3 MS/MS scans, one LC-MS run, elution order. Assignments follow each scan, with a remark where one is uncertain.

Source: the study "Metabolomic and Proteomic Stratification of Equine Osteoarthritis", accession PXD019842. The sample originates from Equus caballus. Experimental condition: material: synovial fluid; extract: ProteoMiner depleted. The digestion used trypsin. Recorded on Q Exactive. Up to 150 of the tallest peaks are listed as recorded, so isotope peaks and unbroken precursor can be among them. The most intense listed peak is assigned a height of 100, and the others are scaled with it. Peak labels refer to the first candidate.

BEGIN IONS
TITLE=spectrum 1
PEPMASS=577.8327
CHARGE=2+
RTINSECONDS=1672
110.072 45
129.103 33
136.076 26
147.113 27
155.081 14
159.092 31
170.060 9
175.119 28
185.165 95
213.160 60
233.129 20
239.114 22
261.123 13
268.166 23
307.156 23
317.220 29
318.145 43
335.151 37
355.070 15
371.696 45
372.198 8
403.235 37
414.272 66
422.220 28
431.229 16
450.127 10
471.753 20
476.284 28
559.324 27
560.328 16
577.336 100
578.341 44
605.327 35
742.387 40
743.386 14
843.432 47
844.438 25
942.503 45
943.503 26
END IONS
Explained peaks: 175.119: y1 +R | 476.284: y4 +STI | 605.327: y5 +E | 742.387: y6 +H | 371.696: y6^2 | 843.432: y7 +T | 422.220: y7^2 | 942.503: y8 +V | 471.753: y8^2 | 213.160: b2 +LV | 185.165: a2 | 239.114: internal TH | 110.072: Imm-H | 372.198: y6^2 isotope | 743.386: y6 isotope | 844.438: y7 isotope | 943.503: y8 isotope
Suggested sequence: LVVTHESTIR - 0.99

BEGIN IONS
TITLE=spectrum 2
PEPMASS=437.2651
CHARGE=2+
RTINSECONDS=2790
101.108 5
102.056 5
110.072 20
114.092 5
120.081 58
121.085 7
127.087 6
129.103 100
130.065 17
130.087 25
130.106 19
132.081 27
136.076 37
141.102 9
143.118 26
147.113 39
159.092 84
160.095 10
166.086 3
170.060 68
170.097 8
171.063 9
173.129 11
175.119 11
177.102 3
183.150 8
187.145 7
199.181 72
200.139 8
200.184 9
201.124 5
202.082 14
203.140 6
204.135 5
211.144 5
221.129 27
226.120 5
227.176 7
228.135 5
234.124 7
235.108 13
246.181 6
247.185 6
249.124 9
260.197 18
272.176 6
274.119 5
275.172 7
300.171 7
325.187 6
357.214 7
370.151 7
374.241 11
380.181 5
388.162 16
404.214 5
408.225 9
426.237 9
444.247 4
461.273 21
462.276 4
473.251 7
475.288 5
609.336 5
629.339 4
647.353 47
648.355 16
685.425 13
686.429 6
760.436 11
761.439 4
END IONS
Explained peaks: 147.113: y1 +K | 260.197: y2 +L | 374.241: y3 +N | 461.273: y4 +S | 647.353: y5 +W | 760.436: y6 +I | 227.176: b2 +II | 129.103: y1-18 | 130.087: y1-17 | 357.214: y3-17 | 444.247: y4-17 | 629.339: y5-18 | 199.181: a2 | 370.151: internal WSN-18 | 388.162: internal WSN | 101.108: Imm-K | 159.092: Imm-W | 130.106: y1-18 isotope | 160.095: Imm-W isotope | 200.184: a2 isotope | 462.276: y4 isotope | 648.355: y5 isotope | 761.439: y6 isotope
Suggested sequence: IIWSNLK - 0.99

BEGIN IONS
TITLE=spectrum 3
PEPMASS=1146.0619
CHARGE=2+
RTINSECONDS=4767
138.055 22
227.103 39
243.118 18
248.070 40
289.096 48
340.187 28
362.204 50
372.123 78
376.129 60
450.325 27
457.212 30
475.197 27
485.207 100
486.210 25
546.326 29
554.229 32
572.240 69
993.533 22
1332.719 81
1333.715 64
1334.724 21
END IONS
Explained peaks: 362.204: y3 +SQK | 546.326: y5 +AI | 993.533: y9 | 1332.719: y12 +PEI | 372.123: b3 +C(pyrocam)VE | 485.207: b4 +I | 572.240: b5 +S | 554.229: b5-18 | 457.212: a4 | 227.103: internal PE | 248.070: internal SC(cam) | 289.096: internal C(cam)Q | 340.187: internal PEI | 376.129: internal SC(cam)Q | 475.197: internal SC(cam)QV | 486.210: b4 isotope | 1333.715: y12 isotope | 1334.724: y12 2nd isotope
Suggested sequence: C(pyrocam)VEISC(cam)QVPEILNGYAISQK - 0.40